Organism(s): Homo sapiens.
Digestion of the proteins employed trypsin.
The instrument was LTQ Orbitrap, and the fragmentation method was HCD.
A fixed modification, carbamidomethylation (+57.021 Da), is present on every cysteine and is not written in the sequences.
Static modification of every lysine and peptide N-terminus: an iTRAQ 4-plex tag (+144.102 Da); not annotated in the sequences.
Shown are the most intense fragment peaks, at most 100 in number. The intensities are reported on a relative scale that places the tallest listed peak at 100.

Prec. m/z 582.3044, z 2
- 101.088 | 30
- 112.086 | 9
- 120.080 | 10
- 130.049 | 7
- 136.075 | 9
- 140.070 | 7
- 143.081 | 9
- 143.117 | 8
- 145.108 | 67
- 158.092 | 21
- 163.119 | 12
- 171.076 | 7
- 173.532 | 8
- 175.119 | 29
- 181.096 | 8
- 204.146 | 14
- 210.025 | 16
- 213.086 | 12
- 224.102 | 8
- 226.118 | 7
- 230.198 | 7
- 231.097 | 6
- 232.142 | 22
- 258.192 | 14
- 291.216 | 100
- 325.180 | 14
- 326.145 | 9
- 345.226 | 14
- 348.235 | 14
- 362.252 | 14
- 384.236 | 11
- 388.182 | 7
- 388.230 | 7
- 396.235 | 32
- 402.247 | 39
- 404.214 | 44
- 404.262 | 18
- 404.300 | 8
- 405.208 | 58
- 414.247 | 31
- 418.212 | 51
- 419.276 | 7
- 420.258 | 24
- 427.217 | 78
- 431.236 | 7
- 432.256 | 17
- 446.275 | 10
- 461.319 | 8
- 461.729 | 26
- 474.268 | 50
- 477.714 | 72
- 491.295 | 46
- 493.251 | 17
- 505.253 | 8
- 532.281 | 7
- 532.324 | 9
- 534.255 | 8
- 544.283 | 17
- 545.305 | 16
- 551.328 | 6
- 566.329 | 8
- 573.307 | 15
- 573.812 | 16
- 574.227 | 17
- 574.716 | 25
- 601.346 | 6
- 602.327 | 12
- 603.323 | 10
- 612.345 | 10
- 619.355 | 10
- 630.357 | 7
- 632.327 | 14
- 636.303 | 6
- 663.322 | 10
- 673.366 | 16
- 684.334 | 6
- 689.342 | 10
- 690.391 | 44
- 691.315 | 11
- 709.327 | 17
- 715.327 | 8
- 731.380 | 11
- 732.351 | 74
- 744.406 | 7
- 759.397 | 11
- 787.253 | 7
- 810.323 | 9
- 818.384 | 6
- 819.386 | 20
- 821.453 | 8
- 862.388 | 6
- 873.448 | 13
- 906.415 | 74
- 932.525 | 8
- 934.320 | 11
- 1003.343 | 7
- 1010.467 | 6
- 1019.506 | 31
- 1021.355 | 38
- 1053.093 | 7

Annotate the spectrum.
[(175.12, "y1"), (405.21, "y3"), (534.26, "y4"), (732.35, "y6"), (819.39, "y7"), (906.42, "y8"), (258.19, "b1"), (345.23, "b2"), (432.26, "b3"), (630.36, "b5"), (759.40, "b6"), (158.09, "y1-NH3"), (388.18, "y3-NH3"), (715.33, "y6-NH3"), (414.25, "b3-H2O"), (612.35, "b5-H2O"), (230.20, "a1"), (404.26, "a3"), (112.09, "imm R-NH3"), (145.11, "intact tag")]

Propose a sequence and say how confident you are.
ISSPTETER (prob. 99%)